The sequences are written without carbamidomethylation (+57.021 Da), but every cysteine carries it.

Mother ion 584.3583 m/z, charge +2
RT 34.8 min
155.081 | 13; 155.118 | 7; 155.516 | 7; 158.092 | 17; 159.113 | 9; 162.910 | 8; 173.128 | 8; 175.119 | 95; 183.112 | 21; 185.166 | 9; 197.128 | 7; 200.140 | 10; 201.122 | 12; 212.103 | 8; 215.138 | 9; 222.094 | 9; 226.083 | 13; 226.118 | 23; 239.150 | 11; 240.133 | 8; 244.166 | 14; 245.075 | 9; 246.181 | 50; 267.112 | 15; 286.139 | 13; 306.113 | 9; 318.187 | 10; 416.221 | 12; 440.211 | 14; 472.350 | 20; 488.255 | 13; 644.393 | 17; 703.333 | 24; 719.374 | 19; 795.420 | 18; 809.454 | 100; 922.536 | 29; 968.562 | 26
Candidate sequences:
1. KAGPAVGDLIVK (strong)
Elemental formula: C53H94N14O15
Calculated monoisotopic mass: 1166.7023 Da
Intensity explained: 46%
Cleavages seen: 5 of 11
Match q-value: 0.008
Neutral mass: 1166.702 Da
Residues the ladder does not order: K1-A2, G3-V6, G7-D8, V11-K12
Annotation:
mz,ion
155.081,internal GP
183.112,b2-17
200.140,b2
226.118,internal AGP
239.150,b3-18
240.133,b3-17
246.181,y2
286.139,internal GDL
440.211,internal PAVGD
472.350,y4
644.393,y6
809.454,b9
922.536,b10

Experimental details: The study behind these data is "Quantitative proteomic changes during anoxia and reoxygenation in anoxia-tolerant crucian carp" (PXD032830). Experimental condition: organism: Carassius carassius. The digestion used trypsin. Tandem mass spectra were obtained on Q Exactive.